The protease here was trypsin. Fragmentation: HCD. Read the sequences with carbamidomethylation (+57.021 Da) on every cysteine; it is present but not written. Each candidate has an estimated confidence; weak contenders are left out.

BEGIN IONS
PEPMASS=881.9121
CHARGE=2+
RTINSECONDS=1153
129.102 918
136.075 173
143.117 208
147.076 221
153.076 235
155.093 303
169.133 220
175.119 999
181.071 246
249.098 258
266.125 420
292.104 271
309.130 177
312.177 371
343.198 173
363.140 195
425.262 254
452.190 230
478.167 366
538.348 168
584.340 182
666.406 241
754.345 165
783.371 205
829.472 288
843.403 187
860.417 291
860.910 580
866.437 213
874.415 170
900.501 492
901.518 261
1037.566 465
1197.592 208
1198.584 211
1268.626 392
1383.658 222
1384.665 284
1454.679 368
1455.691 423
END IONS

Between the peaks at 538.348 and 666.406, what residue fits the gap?
A gap of 128.058 fits glutamine (Q), residue mass 128.059.

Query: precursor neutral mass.
1761.810 Da. Working: subtract the proton mass 1.00728 from the m/z, then multiply by 2.

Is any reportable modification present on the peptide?
Yes, it bears carbamylation on the N-terminus.

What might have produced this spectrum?
1. [+43.0058]-HQADACHAYQIIHR 99%

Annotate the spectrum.
- Imm-Y, 136.075
- a1, 153.076
- y1, 175.119
- b1, 181.071
- b2-NH3, 292.104
- b2, 309.130
- y2, 312.177
- b3-NH3, 363.140
- y3, 425.262
- b4-NH3, 478.167
- y4, 538.348
- y5, 666.406
- y13-NH3++, 783.371
- y6, 829.472
- y7, 900.501
- y8, 1037.566
- y9, 1197.592
- y10, 1268.626
- y11, 1383.658
- y11 M+1, 1384.665
- y12, 1454.679
- y12 M+1, 1455.691

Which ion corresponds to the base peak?
It is y1 at m/z 175.119: the last residue (R), charge 1+.

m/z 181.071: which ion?
The ion observed at m/z 181.071 is b1. It represents the first residue (H), charge 1+.

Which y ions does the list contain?
y1, y2, y3, y4, y5, y6, y7, y8, y9, y10, y11 and y12.

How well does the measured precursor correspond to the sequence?
The theoretical m/z is 881.9132, which gives an error of -1.2 ppm.